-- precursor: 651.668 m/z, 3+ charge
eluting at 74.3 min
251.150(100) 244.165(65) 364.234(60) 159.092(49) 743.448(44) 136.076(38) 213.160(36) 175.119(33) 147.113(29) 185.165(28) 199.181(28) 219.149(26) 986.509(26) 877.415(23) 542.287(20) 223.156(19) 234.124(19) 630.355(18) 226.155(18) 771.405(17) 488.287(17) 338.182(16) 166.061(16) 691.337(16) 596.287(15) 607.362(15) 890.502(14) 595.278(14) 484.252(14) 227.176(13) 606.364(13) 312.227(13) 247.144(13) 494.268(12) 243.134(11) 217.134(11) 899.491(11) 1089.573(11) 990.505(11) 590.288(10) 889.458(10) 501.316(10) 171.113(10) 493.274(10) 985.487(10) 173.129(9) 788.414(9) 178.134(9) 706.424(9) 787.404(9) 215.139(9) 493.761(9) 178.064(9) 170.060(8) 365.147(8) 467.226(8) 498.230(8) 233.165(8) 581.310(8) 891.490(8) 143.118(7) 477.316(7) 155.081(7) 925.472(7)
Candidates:
- LLTQHFVQENYLEYR, probability 90%
Molecular formula: C90H133N23O26
Monoisotopic mass: 1951.9792 Da
Intensity explained: 12%
Precursor neutral mass: 1951.982 Da
Residues whose order the peaks leave open: T3-L12
Fragment ions: y1 (175.119), y2 (338.182), y3 (467.226), b2 (227.176), a2 (199.181), imm. Y (136.076)
Further peaks fit a co-eluting peptide: VIVLWTANTER/2 at m/z 651.36, with b2 (213.160), b3 (312.227), y5 (590.288), y6 (691.337), y7 (877.415), y8 (990.505), y9 (1089.573)

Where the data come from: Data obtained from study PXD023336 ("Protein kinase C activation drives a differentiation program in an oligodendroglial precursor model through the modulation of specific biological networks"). Sample organism: Homo sapiens. Conditions of this sample: strain: MO3.13 oligodendroglial cell line; material: cells; treatment: untreated control; medium: DMEM high glucose with 10% FBS. Protein digestion was performed with trypsin. Instrument and fragmentation method: Q Exactive, HCD.